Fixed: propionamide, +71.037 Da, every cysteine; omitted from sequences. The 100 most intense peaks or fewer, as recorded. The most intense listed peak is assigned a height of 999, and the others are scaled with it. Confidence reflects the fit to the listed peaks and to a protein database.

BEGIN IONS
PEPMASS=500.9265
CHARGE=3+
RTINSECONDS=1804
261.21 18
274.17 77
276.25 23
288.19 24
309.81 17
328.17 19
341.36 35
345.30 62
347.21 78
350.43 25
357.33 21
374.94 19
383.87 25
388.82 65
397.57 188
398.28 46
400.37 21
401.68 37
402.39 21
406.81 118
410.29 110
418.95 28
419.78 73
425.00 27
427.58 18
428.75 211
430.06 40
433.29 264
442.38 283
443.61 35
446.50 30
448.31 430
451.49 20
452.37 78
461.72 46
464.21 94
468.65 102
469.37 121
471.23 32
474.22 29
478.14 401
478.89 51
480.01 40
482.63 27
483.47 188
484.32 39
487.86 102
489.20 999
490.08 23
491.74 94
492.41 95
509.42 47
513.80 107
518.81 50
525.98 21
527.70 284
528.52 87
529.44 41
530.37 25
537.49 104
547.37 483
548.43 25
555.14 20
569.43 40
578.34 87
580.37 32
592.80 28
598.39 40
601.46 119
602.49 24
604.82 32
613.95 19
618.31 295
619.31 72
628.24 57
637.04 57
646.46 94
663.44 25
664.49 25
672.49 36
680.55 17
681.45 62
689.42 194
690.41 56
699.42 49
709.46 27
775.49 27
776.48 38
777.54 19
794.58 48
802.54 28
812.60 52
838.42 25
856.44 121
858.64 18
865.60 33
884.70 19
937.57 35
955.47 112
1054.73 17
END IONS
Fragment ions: 261.21 -> y2 +NK; 433.29 -> y4 +GD; 547.37 -> y5 +N; 618.31 -> y6 +A; 689.42 -> y7 +A; 345.30 -> y7++; 802.54 -> y8 +I; 452.37 -> y9++ +T; 487.86 -> y10++ +A; 537.49 -> y11++ +V; 601.46 -> y12++ +Q; 637.04 -> y13++ +A; 598.39 -> b6; 699.42 -> b7 +T; 812.60 -> b8 +I; 406.81 -> b8++; 442.38 -> b9++ +A; 478.14 -> b10++ +A; 410.29 -> b4-H2O; 580.37 -> b6-H2O; 681.45 -> b7-H2O; 865.60 -> b9-H2O; 548.43 -> y5 13C; 619.31 -> y6 13C; 690.41 -> y7 13C
Ranking: {"EVAQVATIAANGDNK": "99%"}
PTMs: none; Elemental formula: C62H105N19O24; Theoretical neutral mass: 1499.7580 Da; Precursor mass error: -0.2 ppm; Intensity explained: 37%; Backbone bonds with an ion: 11 of 14; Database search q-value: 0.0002; Measured neutral mass: 1499.758 Da; Residues whose order the peaks leave open: E1-V2, G12-D13, N14-K15

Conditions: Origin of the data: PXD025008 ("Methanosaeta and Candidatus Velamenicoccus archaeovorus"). Recorded for this sample: run type: fraction series; organism: Methanosaeta and Candidatus Velamenicoccus archaeovorus (enrichment culture); material: cells; medium: methanogenic medium with limonene as carbon source; extract: 10 000 S pellet (10kS cells); fraction: gel slice 04. Proteolysis was carried out with trypsin. MS/MS on LTQ Orbitrap Velos, fragmentation by CID. Low-resolution MS/MS; allow 0.5 m/z on fragment masses.